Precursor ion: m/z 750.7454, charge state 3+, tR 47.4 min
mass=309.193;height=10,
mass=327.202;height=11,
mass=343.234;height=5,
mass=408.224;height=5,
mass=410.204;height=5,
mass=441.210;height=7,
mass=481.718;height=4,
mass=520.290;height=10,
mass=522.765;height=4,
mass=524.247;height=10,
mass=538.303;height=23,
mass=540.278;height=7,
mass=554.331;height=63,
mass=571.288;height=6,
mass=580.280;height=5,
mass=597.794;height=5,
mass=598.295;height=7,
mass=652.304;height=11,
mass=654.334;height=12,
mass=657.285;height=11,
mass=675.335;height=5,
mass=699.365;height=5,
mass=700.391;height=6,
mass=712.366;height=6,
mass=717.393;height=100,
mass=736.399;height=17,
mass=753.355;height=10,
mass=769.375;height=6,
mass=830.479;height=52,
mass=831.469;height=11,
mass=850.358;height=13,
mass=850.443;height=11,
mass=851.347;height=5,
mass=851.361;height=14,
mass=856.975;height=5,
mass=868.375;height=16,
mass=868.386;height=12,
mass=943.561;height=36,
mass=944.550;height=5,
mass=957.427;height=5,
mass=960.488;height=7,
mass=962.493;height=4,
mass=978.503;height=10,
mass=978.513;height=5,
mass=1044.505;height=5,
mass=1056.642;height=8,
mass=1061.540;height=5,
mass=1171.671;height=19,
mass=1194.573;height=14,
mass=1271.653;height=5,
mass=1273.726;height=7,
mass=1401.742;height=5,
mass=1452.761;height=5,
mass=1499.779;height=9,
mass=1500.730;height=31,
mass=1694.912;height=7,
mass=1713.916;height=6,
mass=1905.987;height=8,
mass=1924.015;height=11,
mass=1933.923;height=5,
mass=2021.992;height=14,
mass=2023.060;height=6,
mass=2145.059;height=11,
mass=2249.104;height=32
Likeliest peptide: QVVPNPTNQTDILIYPNPVK
Confidence in the match: 0.99
Modifications: none; Calculated monoisotopic mass: 2249.2056 Da; Error: +3.9 ppm; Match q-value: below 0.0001; Precursor neutral mass: 2249.214 Da
Fragment ions: b3-H2O at 309.193, b3 at 327.202, y3 at 343.234, int(VPNP) at 408.224, int(PNPT) at 410.204, int(PTNQ) at 441.210, b5-H2O at 520.290, int(PNPTN) at 524.247, b5 at 538.303, y5 at 554.331, int(PNPTNQ) at 652.304, int(PTNQTD) at 657.285, y6 at 717.393, b7 at 736.399, y7 at 830.479, b8 at 850.443, y8 at 943.561, b9-H2O at 960.488, b9 at 978.503, y9 at 1056.642, b10-H2O at 1061.540, y10 at 1171.671, b11 at 1194.573, y15-H2O at 1694.912, y17-H2O at 1905.987, y17 at 1924.015

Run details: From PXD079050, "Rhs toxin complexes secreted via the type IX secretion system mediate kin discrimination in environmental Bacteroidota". Source species: Chryseobacterium nematophagum. Experimental condition: material: culture supernatant (secreted proteins); genotype: wild type; time: overnight culture; extract: TCA precipitation. For digestion, trypsin was used. The spectra were recorded on timsTOF HT.